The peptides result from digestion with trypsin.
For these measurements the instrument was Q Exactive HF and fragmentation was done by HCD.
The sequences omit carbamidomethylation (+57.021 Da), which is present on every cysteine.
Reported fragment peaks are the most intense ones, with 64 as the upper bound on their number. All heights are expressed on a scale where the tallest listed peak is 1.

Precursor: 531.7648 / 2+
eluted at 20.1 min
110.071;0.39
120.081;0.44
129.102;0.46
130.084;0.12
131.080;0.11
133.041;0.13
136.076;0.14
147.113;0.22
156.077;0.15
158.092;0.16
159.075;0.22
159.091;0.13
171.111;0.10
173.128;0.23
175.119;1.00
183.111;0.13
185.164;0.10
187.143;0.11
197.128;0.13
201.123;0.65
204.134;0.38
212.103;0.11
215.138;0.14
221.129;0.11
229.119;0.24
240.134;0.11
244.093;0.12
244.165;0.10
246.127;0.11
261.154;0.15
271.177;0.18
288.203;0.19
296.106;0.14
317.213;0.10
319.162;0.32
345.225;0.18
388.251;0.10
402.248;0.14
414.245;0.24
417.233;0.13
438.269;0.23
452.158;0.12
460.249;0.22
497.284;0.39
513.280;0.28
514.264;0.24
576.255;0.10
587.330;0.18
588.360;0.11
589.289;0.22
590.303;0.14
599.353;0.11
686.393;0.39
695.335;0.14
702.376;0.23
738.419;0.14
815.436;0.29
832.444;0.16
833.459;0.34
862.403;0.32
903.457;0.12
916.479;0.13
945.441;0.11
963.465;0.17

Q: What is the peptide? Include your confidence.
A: VTCLEN[Deamidated]GLR
How sure: confident, 99%

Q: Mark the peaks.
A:
C(cam) immonium 133.041
y1-NH3 158.092
a2 173.128
y1 175.119
b2-H2O 183.111
b2 201.123
y2-NH3 271.177
y2 288.203
y3 345.225
y4 460.249
y5 589.289
y6 702.376
y7 862.403
y8-H2O 945.441
y8 963.465